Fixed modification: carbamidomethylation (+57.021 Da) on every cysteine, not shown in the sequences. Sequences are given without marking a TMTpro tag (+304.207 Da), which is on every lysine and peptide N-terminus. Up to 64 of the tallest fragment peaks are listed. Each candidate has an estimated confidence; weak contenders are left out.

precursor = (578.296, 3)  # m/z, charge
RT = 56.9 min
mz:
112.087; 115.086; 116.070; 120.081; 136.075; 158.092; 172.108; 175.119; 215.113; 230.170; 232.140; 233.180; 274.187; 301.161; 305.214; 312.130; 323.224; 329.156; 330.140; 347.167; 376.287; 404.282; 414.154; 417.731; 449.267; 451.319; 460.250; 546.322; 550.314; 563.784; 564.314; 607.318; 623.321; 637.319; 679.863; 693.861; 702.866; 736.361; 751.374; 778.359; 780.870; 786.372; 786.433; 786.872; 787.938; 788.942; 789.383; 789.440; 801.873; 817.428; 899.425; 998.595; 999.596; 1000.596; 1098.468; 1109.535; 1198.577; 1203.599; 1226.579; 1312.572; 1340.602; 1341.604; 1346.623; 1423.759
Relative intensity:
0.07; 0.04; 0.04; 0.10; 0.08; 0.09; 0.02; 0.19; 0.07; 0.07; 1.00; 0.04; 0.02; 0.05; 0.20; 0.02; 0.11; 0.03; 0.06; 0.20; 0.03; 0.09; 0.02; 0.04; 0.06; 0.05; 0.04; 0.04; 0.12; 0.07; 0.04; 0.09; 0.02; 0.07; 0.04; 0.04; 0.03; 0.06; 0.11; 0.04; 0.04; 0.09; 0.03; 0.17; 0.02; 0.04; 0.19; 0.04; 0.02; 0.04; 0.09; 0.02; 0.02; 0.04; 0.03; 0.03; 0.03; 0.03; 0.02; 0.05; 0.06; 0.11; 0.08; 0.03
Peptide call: VCNRYEFLN[Deamidated]GR
Assignment confidence: confident, 99%
Could also be: none found
Modifications: deamidation on N9; Theoretical neutral mass: 1731.8687 Da; Share of listed intensity explained: 61%; Backbone bonds with an ion: 9 of 10; From protein: Plasminogen (PLG, P00747); Neutral mass: 1731.866 Da; Residues the ladder does not order: N3-R4
Fragment matches: 112.087 (R-NH3 immonium), 120.081 (F immonium), 136.075 (Y immonium), 158.092 (y1-NH3), 175.119 (y1), 215.113 (y2-NH3), 232.140 (y2), 305.214 (whole tag), 329.156 (y3-H2O), 330.140 (y3-NH3), 347.167 (y3), 376.287 (a1), 404.282 (b1), 417.731 (b4(2+)), 460.250 (y4), 563.784 (b6(2+)), 564.314 (b2), 607.318 (y5), 637.319 (b7(2+)), 693.861 (b8(2+)), 736.361 (y6), 751.374 (b9(2+)), 817.428 (b4-NH3), 899.425 (y7), 1109.535 (b6-NH3), 1312.572 (y10-NH3)

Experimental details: The analysed material came from Homo sapiens. The proteins were cleaved with trypsin. Instrument: Orbitrap Exploris 480 (fragmentation by HCD).